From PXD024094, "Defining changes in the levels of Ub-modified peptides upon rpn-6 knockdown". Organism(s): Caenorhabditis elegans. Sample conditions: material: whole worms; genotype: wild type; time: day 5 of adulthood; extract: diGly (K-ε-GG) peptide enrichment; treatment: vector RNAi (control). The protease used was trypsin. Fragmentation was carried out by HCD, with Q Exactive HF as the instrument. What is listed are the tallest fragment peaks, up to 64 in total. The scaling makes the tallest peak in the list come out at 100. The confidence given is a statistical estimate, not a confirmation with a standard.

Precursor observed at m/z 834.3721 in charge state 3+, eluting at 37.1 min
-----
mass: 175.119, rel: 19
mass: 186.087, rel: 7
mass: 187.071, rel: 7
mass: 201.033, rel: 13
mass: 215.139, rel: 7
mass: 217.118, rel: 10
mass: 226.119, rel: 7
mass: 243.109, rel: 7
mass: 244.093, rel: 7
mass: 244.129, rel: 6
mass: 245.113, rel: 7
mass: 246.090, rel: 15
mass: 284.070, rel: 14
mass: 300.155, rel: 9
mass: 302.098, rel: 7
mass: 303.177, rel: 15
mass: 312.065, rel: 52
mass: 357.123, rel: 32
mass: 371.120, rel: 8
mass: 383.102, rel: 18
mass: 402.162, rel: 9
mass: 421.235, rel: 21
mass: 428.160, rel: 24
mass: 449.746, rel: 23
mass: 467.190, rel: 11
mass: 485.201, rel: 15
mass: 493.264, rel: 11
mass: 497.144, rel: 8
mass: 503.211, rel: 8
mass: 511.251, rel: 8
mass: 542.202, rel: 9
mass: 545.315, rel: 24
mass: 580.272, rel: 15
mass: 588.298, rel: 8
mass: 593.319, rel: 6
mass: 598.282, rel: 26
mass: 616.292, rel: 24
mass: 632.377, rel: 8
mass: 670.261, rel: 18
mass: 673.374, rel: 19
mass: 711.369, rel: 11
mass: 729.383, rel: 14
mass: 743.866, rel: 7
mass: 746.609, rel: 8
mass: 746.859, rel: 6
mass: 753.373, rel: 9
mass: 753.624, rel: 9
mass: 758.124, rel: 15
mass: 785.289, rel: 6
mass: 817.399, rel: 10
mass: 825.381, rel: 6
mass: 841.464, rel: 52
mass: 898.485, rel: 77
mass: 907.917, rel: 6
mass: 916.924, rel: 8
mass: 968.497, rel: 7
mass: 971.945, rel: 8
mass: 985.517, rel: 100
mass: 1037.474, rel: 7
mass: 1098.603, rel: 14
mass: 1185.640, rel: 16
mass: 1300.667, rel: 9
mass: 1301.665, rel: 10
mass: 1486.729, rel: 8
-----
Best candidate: C(+125.05)QANQDTEGEDSLSGPAQK(+114.04)QR 99%
Modifications: N-ethylmaleimide on C1 and a diglycine remnant of ubiquitin on K19
Molecular formula: C98H157N33O42S
Share of listed intensity explained: 60%
Bonds covered: 16 of 20
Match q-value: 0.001
Neutral mass: 2500.094 Da
Order not fixed by the main ion series: C1-Q2, T7-E8, G9-E10, P16-A17
Identified fragments:
-----
mass: 175.119, rel: 19, ion: y1
mass: 186.087, rel: 7, ion: int AN
mass: 187.071, rel: 7, ion: int EG
mass: 201.033, rel: 13, ion: n/a
mass: 215.139, rel: 7, ion: n/a
mass: 217.118, rel: 10, ion: n/a
mass: 226.119, rel: 7, ion: int GPA
mass: 243.109, rel: 7, ion: int NQ
mass: 244.093, rel: 7, ion: int QD
mass: 244.129, rel: 6, ion: n/a
mass: 245.113, rel: 7, ion: n/a
mass: 246.090, rel: 15, ion: n/a
mass: 284.070, rel: 14, ion: n/a
mass: 300.155, rel: 9, ion: n/a
mass: 302.098, rel: 7, ion: int GED
mass: 303.177, rel: 15, ion: y2
mass: 312.065, rel: 52, ion: n/a
mass: 357.123, rel: 32, ion: b2
mass: 371.120, rel: 8, ion: n/a
mass: 383.102, rel: 18, ion: n/a
mass: 402.162, rel: 9, ion: n/a
mass: 421.235, rel: 21, ion: y6 2+
mass: 428.160, rel: 24, ion: b3
mass: 449.746, rel: 23, ion: y7 2+
mass: 467.190, rel: 11, ion: n/a
mass: 485.201, rel: 15, ion: n/a
mass: 493.264, rel: 11, ion: y8 2+
mass: 497.144, rel: 8, ion: n/a
mass: 503.211, rel: 8, ion: n/a
mass: 511.251, rel: 8, ion: n/a
mass: 542.202, rel: 9, ion: b4
mass: 545.315, rel: 24, ion: y3
mass: 580.272, rel: 15, ion: n/a
mass: 588.298, rel: 8, ion: n/a
mass: 593.319, rel: 6, ion: y10 2+
mass: 598.282, rel: 26, ion: n/a
mass: 616.292, rel: 24, ion: n/a
mass: 632.377, rel: 8, ion: n/a
mass: 670.261, rel: 18, ion: b5
mass: 673.374, rel: 19, ion: y4
mass: 711.369, rel: 11, ion: n/a
mass: 729.383, rel: 14, ion: n/a
mass: 743.866, rel: 7, ion: y13 2+
mass: 746.609, rel: 8, ion: n/a
mass: 746.859, rel: 6, ion: n/a
mass: 753.373, rel: 9, ion: n/a
mass: 753.624, rel: 9, ion: n/a
mass: 758.124, rel: 15, ion: n/a
mass: 785.289, rel: 6, ion: b6
mass: 817.399, rel: 10, ion: n/a
mass: 825.381, rel: 6, ion: n/a
mass: 841.464, rel: 52, ion: y6
mass: 898.485, rel: 77, ion: y7
mass: 907.917, rel: 6, ion: y16-NH3 2+
mass: 916.924, rel: 8, ion: n/a
mass: 968.497, rel: 7, ion: y8-NH3
mass: 971.945, rel: 8, ion: y17-NH3 2+
mass: 985.517, rel: 100, ion: y8
mass: 1037.474, rel: 7, ion: y18 2+
mass: 1098.603, rel: 14, ion: y9
mass: 1185.640, rel: 16, ion: y10
mass: 1300.667, rel: 9, ion: y11
mass: 1301.665, rel: 10, ion: y11 iso1
mass: 1486.729, rel: 8, ion: y13
-----